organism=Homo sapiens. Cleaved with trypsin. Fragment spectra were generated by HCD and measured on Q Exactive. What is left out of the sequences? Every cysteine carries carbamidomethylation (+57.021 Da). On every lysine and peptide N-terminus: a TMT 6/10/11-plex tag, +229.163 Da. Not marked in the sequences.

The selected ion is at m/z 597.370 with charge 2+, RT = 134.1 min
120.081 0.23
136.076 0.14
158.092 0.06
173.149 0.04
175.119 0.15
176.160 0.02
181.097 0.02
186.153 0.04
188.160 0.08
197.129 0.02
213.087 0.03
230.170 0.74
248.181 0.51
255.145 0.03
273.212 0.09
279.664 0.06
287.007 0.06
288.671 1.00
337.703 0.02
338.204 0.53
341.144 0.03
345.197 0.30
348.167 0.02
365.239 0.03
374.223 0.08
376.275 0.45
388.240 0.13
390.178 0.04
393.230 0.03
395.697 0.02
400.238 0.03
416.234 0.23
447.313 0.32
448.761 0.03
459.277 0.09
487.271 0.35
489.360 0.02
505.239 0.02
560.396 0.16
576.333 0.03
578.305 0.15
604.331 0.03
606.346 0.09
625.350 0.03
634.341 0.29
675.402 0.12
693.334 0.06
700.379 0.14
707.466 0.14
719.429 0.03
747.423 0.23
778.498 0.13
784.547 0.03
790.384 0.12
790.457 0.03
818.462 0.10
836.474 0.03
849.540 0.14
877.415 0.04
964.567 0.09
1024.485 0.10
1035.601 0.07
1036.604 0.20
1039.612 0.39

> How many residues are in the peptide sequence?
The peptide is 7 residues long.

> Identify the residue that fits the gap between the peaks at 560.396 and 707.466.
A residue mass of 147.068, that of phenylalanine (F), matches the observed gap of 147.070.

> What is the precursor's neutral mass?
Mass (neutral) 1192.725 Da, computed as (m/z − 1.00728) × 2.

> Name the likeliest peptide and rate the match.
DAAFLAK
Conf.: firm, 99%

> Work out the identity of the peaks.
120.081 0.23 [Imm-F]
136.076 0.14 [none]
158.092 0.06 [none]
173.149 0.04 [none]
175.119 0.15 [none]
176.160 0.02 [none]
181.097 0.02 [none]
186.153 0.04 [none]
188.160 0.08 [none]
197.129 0.02 [none]
213.087 0.03 [none]
230.170 0.74 [tag ion]
248.181 0.51 [none]
255.145 0.03 [none]
273.212 0.09 [none]
279.664 0.06 [none]
287.007 0.06 [none]
288.671 1.00 [none]
337.703 0.02 [none]
338.204 0.53 [none]
341.144 0.03 [none]
345.197 0.30 [b1]
348.167 0.02 [none]
365.239 0.03 [none]
374.223 0.08 [none]
376.275 0.45 [y1]
388.240 0.13 [a2]
390.178 0.04 [none]
393.230 0.03 [none]
395.697 0.02 [none]
400.238 0.03 [none]
416.234 0.23 [b2]
447.313 0.32 [y2]
448.761 0.03 [none]
459.277 0.09 [a3]
487.271 0.35 [b3]
489.360 0.02 [none]
505.239 0.02 [none]
560.396 0.16 [y3]
576.333 0.03 [none]
578.305 0.15 [none]
604.331 0.03 [none]
606.346 0.09 [a4]
625.350 0.03 [none]
634.341 0.29 [b4]
675.402 0.12 [none]
693.334 0.06 [none]
700.379 0.14 [none]
707.466 0.14 [y4]
719.429 0.03 [a5]
747.423 0.23 [b5]
778.498 0.13 [y5]
784.547 0.03 [none]
790.384 0.12 [none]
790.457 0.03 [none]
818.462 0.10 [b6]
836.474 0.03 [none]
849.540 0.14 [y6]
877.415 0.04 [none]
964.567 0.09 [none]
1024.485 0.10 [none]
1035.601 0.07 [none]
1036.604 0.20 [none]
1039.612 0.39 [none]

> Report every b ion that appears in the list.
b1, b2, b3, b4, b5 and b6.

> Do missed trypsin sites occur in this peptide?
No missed sites.

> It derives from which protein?
Interferon-induced GTP-binding protein Mx2 (MX2, P20592), residues 55 to 61.

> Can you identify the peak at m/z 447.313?
At m/z 447.313: y2, corresponding to the last 2 residues (AK), charge 1+.